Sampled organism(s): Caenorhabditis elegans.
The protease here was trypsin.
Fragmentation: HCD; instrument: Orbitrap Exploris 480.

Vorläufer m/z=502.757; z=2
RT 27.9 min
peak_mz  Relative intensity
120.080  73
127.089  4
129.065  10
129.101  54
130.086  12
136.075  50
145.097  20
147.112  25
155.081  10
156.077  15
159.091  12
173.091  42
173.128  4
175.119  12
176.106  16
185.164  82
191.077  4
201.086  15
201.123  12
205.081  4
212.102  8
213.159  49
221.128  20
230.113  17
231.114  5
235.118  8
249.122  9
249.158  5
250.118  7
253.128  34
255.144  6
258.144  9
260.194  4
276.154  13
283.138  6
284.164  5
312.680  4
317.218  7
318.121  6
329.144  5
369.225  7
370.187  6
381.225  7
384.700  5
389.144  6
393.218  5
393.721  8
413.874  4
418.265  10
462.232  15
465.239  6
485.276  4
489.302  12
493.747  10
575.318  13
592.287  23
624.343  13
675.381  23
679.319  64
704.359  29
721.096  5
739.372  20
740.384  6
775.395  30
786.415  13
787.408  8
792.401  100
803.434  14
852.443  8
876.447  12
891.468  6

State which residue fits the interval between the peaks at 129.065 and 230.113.
Gap of 101.048 observed, consistent with residue mass 101.048 for threonine (T).

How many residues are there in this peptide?
9 residues in total.

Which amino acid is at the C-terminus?
K = lysine.

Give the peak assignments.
{"129.07": "b2", "129.10": "y1-H2O", "130.09": "y1-NH3", "147.11": "y1", "159.09": "Imm-W", "212.10": "b3-H2O", "230.11": "b3", "231.11": "b3 13C", "258.14": "y2-H2O", "276.15": "y2", "283.14": "b4-H2O", "462.23": "y3", "465.24": "y8-H2O²⁺", "493.75": "precursor-H2O²⁺", "575.32": "y4", "704.36": "y5", "775.40": "y6", "876.45": "y7"}

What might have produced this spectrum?
GATAEIWEK [99%]

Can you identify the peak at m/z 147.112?
Ion: y1. m/z: 147.112. Corresponds to the last residue (K), charge 1+.

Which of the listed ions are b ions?
b2 and b3.

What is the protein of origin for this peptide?
Esterase cest-33 (cest-33, Q07085), residues 492 to 500.